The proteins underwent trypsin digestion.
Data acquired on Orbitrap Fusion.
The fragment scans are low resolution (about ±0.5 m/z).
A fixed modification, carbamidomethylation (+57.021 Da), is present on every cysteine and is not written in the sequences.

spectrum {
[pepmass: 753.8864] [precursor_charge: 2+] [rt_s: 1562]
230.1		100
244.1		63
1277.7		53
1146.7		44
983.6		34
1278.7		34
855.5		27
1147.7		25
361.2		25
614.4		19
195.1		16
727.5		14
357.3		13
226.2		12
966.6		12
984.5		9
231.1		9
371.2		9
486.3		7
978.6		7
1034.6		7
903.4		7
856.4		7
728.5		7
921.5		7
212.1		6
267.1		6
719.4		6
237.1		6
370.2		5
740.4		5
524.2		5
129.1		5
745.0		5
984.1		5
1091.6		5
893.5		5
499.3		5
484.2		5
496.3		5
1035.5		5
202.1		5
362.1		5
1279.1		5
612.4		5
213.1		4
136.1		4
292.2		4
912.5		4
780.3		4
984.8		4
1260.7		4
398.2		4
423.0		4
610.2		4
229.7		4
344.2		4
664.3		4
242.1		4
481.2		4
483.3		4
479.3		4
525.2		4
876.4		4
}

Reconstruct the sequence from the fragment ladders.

The precursor is at m/z 753.8864, its charge is 2+, and its neutral mass is 1505.758 Da.

Reading the y ions from the C-terminus, with water plus a proton (19.018) as the start:
y2 244.1: +225.1 = a gap that may be K/Q + P (this step gives no order)
y3 357.3: +113.2 = L/I
y4 486.3: +129.0 = E
y5 614.4: +128.1 = K/Q
y6 727.5: +113.1 = L/I
y7 855.5: +128.0 = K/Q
y8 983.6: +128.1 = K/Q
y9 1146.7: +163.1 = Y
y10 1277.7: +131.0 = M
Spacing between the final y ion and MH+: 229.1 = a gap that may be D + N, or K/Q + T (this step gives no order)

b series, read from the N-terminus, starting from a proton (1.007):
b2 230.1: +229.1 = a gap that may be D + N, or K/Q + T (this step gives no order)
b3 361.2: +131.1 = M
b4 524.2: +163.0 = Y
b6 780.3: +256.1 = maybe K/Q + K/Q
b7 893.5: +113.2 = L/I

Reading, N- to C-terminus: [229.1]MY(K/Q)(K/Q)L(K/Q)EL[225.1] (unresolved stretches are given as masses). Any L could be I.

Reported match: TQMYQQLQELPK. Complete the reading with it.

Gap 229.1 -> TQ (229.106)
Gap 225.1 -> PK (225.148)
Its calculated mass is 1505.755 Da, and the precursor gives 1505.758.

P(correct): 99%
Identified fragments: 244.1 is y2; 357.3 is y3; 486.3 is y4; 614.4 is y5; 727.5 is y6; 855.5 is y7; 983.6 is y8; 1146.7 is y9; 1277.7 is y10; 230.1 is b2; 361.2 is b3; 524.2 is b4; 780.3 is b6; 893.5 is b7; 129.1 is y1-H2O; 226.2 is y2-H2O; 966.6 is y8-NH3; 1260.7 is y10-NH3; 212.1 is b2-H2O; 344.2 is b3-NH3; 876.4 is b7-NH3; 202.1 is a2; 496.3 is a4; 745.0 is precursor-H2O 2+; 136.1 is imm(Y); 362.1 is b3 M+1; 728.5 is y6 M+1; 856.4 is y7 M+1; 1147.7 is y9 M+1; 1278.7 is y10 M+1